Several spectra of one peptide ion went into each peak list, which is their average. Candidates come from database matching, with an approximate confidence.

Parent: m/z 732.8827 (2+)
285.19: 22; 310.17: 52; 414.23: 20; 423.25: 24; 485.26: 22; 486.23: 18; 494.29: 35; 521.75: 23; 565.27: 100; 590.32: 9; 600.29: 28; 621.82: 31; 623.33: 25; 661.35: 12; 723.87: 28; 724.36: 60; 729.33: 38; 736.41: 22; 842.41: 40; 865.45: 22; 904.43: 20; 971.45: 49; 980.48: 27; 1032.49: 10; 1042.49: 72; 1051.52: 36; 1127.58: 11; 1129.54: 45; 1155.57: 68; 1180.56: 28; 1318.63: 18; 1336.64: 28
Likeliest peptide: KGVEADEIEALYK, 0.99
Chemical formula: C65H105N15O23
Explained intensity: 78%
Peaks accounted for:
- b3, 285.19
- y2, 310.17
- b4, 414.23
- y3, 423.25
- b5, 485.26
- b9^2, 486.23
- y4, 494.29
- b10^2, 521.75
- b6, 600.29
- y5, 623.33
- precursor-18^2, 723.87
- precursor-17^2, 724.36
- b7, 729.33
- y6, 736.41
- b8, 842.41
- y7, 865.45
- b9, 971.45
- y8, 980.48
- b10, 1042.49
- y9, 1051.52
- a11, 1127.58
- b11, 1155.57
- y10, 1180.56
- b12, 1318.63
- y12, 1336.64

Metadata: The sample was taken from Zea mays. For these spectra the fragmentation method was CID.